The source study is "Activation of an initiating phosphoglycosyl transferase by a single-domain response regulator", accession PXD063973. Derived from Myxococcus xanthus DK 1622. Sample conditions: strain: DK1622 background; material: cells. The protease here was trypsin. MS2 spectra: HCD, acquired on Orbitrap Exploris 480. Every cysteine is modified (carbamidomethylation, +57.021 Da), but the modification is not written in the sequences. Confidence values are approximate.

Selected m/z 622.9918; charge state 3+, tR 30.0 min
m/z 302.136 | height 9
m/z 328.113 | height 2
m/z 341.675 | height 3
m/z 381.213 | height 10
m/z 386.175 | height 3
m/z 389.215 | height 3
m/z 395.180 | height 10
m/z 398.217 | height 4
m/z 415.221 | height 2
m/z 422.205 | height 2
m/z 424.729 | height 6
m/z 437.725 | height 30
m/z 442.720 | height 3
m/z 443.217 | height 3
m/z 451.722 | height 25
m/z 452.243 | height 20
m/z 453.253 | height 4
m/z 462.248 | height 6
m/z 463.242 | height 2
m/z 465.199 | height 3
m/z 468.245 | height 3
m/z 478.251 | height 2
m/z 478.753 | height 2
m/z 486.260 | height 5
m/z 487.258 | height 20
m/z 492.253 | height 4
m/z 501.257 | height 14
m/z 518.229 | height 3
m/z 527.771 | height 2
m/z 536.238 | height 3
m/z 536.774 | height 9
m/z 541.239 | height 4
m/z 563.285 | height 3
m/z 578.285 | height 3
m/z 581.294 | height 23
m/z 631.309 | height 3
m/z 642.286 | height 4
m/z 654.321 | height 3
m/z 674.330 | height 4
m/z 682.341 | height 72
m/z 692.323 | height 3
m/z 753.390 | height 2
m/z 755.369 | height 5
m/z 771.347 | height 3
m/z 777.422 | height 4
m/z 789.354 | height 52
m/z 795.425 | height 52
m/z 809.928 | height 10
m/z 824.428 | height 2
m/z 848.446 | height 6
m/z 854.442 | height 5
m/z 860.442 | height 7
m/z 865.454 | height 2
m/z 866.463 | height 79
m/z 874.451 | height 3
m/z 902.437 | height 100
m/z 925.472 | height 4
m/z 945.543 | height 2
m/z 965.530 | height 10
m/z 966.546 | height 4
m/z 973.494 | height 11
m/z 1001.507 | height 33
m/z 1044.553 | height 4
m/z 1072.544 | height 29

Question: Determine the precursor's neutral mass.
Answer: It is 1865.954 Da, since (m/z − 1.00728) × 3 gives that value.

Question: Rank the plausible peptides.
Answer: FTGRPDDLVALTEAYAK
Chance of being right: 99%

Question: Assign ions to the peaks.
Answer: 302.136 -> int TEA, 328.113 -> int PDD, 341.675 -> y(6)^2, 381.213 -> y(3), 386.175 -> b(7)-H2O^2, 389.215 -> y(7)-H2O^2, 395.180 -> b(7)^2, 398.217 -> y(7)^2, 415.221 -> int ALTE, 424.729 -> y(8)-H2O^2, 442.720 -> b(8)-H2O^2, 443.217 -> int DDLV, 451.722 -> b(8)^2, 462.248 -> b(4), 465.199 -> int TEAY, 492.253 -> b(9)-H2O^2, 501.257 -> b(9)^2, 527.771 -> b(10)-H2O^2, 536.774 -> b(10)^2, 563.285 -> y(5)-H2O, 581.294 -> y(5), 674.330 -> b(6), 682.341 -> y(6), 771.347 -> b(7)-H2O, 777.422 -> y(7)-H2O, 789.354 -> b(7), 795.425 -> y(7), 809.928 -> y(15)^2, 848.446 -> y(8)-H2O, 860.442 -> y(16)^2, 866.463 -> y(8), 902.437 -> b(8), 965.530 -> y(9), 1001.507 -> b(9), 1044.553 -> a(10), 1072.544 -> b(10)

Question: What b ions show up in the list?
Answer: b4, b6, b7, b8, b9 and b10.